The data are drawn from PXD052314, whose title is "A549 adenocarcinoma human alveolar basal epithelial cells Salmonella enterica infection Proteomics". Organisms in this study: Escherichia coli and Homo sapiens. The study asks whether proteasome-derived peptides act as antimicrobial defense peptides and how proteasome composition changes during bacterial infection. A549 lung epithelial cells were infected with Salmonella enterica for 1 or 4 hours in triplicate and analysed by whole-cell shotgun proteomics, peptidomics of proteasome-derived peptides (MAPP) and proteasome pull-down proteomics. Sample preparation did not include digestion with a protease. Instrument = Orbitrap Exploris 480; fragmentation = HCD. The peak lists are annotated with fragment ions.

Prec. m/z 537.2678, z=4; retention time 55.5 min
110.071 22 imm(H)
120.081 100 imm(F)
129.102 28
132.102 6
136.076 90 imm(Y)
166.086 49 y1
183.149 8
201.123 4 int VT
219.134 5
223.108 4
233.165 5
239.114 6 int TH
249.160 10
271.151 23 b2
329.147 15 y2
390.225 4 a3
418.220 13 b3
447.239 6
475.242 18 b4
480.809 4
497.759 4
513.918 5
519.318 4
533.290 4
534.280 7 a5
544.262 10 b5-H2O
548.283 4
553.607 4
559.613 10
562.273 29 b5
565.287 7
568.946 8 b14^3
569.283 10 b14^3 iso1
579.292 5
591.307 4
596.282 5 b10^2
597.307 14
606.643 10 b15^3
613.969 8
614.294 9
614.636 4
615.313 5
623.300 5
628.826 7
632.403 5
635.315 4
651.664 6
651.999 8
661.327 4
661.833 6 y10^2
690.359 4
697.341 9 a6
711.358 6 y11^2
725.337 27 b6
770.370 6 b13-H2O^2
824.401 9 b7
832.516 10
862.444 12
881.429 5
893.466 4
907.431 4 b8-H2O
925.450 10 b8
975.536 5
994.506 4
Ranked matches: {"RNFGSYVTHETKHFIYF": "99%"}
Molecular formula: C102H140N26O26
Precursor mass error: -0.5 ppm
Explained intensity: 67%
Residues whose order the peaks leave open: R1-N2, H9-E10, T11-F14